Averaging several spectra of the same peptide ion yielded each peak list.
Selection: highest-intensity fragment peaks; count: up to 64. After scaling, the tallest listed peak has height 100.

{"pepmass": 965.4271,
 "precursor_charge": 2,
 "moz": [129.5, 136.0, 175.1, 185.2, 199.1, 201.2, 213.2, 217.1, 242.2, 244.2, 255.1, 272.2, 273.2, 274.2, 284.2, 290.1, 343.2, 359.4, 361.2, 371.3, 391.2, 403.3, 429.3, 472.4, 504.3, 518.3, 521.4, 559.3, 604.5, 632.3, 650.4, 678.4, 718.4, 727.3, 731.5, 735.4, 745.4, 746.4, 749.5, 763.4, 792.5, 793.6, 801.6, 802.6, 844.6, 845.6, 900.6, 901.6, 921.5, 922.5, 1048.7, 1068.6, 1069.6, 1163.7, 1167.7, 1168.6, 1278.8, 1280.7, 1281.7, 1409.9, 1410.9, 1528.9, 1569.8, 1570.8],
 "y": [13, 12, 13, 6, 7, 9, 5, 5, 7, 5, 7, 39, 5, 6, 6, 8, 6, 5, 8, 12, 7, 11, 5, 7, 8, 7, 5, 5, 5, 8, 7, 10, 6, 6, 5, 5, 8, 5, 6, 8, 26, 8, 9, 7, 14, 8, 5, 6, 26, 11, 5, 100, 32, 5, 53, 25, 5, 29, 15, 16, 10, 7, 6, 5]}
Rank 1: GSDTC[Carbamidomethyl]ELVFENC[Carbamidomethyl]FVPR
Assignment confidence: 99%
Also possible: -
Mods: carbamidomethylation on C5 and carbamidomethylation on C12
Molecular formula: C82H124N22O28S2
Matched intensity: 70%
Cleavages seen: 12 of 15
Annotated peaks: {"y1": 175.1, "y2": 272.2, "y3": 371.3, "y4": 518.3, "y5": 678.4, "y6": 792.5, "y7": 921.5, "y8": 1068.6, "y9": 1167.7, "y10": 1280.7, "y11": 1409.9, "y12": 1569.8, "b4": 361.2, "b5": 521.4, "b6": 650.4, "b7": 763.4, "b3-H2O": 242.2, "b4-H2O": 343.2, "b6-H2O": 632.3, "b7-H2O": 745.4, "b8-H2O": 844.6, "a7": 735.4, "y6 13C": 793.6, "b8-H2O 13C": 845.6, "y7 13C": 922.5, "y8 13C": 1069.6, "y9 13C": 1168.6, "y10 13C": 1281.7, "y11 13C": 1410.9, "y12 13C": 1570.8}

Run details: Source organism: Zea mays. Note that fragmentation was by HCD. Expect fragment mass errors of up to 0.5 m/z.